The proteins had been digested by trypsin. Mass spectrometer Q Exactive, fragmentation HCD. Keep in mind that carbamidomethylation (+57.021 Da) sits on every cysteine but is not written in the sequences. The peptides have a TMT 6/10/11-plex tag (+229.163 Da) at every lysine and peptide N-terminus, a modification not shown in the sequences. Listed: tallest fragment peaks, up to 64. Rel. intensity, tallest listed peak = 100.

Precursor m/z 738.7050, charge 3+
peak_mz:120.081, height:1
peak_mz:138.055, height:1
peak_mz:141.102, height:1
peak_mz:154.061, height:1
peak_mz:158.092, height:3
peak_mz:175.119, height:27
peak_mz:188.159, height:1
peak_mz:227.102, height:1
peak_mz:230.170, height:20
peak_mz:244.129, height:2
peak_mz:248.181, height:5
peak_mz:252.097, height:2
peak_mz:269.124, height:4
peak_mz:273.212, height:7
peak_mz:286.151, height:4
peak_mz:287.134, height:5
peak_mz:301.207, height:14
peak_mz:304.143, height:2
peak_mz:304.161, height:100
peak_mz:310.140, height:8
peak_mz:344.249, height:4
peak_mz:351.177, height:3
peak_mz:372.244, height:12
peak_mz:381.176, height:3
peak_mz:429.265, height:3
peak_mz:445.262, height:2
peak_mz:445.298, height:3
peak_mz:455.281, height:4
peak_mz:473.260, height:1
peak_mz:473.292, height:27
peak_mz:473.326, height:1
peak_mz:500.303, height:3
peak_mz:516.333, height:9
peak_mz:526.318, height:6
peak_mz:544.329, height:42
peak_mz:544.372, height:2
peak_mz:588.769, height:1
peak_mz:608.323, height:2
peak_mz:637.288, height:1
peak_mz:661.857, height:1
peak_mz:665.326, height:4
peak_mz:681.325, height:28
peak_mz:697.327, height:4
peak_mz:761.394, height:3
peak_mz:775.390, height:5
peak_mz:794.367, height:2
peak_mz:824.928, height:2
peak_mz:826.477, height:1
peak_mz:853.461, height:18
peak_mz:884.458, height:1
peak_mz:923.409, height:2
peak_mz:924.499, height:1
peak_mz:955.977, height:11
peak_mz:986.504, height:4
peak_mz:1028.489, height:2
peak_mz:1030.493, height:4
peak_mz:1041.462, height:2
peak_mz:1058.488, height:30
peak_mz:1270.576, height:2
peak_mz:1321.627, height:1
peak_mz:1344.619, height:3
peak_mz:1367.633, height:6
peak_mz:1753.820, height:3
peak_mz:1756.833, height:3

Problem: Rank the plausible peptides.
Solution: AATAPPDAPNREEVFDER [firm]

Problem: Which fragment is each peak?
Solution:
120.081,immonium F
158.092,y1-NH3
175.119,y1
230.170,whole tag
244.129,int(ATA)
273.212,a1
286.151,y2-H2O
287.134,y2-NH3
301.207,b1
304.161,y2
310.140,int(PPD)
344.249,a2
372.244,b2
381.176,int(APPD)
445.298,a3
455.281,b3-H2O
473.292,b3
516.333,a4
526.318,b4-H2O
544.329,b4
588.769,y9-NH3++
637.288,y10-NH3++
665.326,y5
681.325,y11++
775.390,b13++
794.367,y6
824.928,b14++
853.461,b7
923.409,y7
924.499,b8
955.977,b16++
1344.619,y11-NH3

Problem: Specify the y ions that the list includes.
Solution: y1, y2, y5, y6, y7 and y11.